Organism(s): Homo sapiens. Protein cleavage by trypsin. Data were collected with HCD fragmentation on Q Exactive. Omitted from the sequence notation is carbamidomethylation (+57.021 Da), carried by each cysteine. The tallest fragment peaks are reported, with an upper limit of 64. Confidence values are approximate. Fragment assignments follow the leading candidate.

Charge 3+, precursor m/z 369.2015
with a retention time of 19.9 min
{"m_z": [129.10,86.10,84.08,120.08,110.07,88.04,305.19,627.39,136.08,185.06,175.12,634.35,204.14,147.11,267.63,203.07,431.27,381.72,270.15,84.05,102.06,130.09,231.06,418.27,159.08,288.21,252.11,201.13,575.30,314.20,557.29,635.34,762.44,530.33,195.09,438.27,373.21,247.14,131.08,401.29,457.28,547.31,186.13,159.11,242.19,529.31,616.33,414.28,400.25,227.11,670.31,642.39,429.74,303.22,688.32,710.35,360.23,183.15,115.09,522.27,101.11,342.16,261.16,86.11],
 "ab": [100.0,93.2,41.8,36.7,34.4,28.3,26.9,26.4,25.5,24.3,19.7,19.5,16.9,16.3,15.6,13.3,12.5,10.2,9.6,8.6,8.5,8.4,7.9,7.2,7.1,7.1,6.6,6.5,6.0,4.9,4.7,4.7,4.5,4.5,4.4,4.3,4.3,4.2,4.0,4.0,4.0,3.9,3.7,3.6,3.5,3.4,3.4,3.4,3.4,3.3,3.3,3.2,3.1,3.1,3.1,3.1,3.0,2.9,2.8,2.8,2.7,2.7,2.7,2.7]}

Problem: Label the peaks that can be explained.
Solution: 84.05 imm E-H2O, 84.08 imm K-NH3, 86.10 imm L/I, 88.04 a(1), 101.11 imm K, 102.06 imm E, 129.10 y(1)-H2O, 130.09 y(1)-NH3, 147.11 y(1), 186.13 y(2)-H2O, 201.13 y(4)-NH3++, 203.07 a(2), 204.14 y(2), 231.06 b(2), 305.19 y(3), 373.21 y(7)-NH3++, 381.72 y(7)++, 418.27 y(4), 438.27 y(8)++, 529.31 y(5)-H2O, 547.31 y(5), 616.33 y(6)-H2O, 634.35 y(6), 670.31 b(6)-H2O, 688.32 b(6), 762.44 y(7)

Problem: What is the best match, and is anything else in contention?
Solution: DDLKSELTGK
Confidence: near certain, 99%

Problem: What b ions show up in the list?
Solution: b2 and b6.

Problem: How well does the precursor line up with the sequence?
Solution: Calc. m/z 369.1960, error +14.8 ppm.

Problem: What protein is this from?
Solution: Annexin A5 (ANXA5, P08758), residues 67 to 76.

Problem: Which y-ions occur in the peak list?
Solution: y1, y2, y3, y4, y5, y6, y7 and y8.